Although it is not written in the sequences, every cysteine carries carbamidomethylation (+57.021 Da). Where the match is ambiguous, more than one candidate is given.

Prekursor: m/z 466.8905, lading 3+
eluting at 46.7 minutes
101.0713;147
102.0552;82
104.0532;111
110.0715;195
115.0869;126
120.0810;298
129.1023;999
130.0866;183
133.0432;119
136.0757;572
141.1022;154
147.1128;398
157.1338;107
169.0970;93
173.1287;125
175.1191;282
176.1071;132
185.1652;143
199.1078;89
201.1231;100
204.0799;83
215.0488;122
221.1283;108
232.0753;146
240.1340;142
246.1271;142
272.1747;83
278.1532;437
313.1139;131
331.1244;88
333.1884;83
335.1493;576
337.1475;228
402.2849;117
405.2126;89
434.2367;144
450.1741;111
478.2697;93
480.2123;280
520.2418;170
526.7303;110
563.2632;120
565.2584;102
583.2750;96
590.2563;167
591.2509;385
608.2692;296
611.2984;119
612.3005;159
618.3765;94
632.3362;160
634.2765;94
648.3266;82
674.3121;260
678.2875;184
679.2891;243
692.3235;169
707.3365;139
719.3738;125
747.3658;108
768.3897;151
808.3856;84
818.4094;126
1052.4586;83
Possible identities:
#1 KFEDATVQSDMK [very high, 99%]
Modifications: none
Molecular formula: C59H95N15O22S
Calculated mass: 1397.6497 Da
Precursor mass error: -0.0 ppm
Protein: Heat shock protein 70 (DPMN_076441, A0A9D3YM93)
Neutral mass: 1397.650 Da
Order not fixed by the main ion series: K1-E3, S9-D10
Assignments: y1 (147.1128), y2 (278.1532), y4 (480.2123), y5 (608.2692), y6 (707.3365), y7 (808.3856), b3 (405.2126), b4 (520.2418), b6 (692.3235), y1-H2O (129.1023), y1-NH3 (130.0866), y5-H2O (590.2563), b6-H2O (674.3121), internal-QSD-H2O (313.1139), internal-QSD (331.1244), Q immonium (101.0713), E immonium (102.0552), M immonium (104.0532), F immonium (120.0810)

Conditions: The sample was sourced from Dreissena rostriformis bugensis. Sample details: material: digestive gland. Digestion was done with trypsin. Measurements were performed with Q Exactive HF-X as the instrument.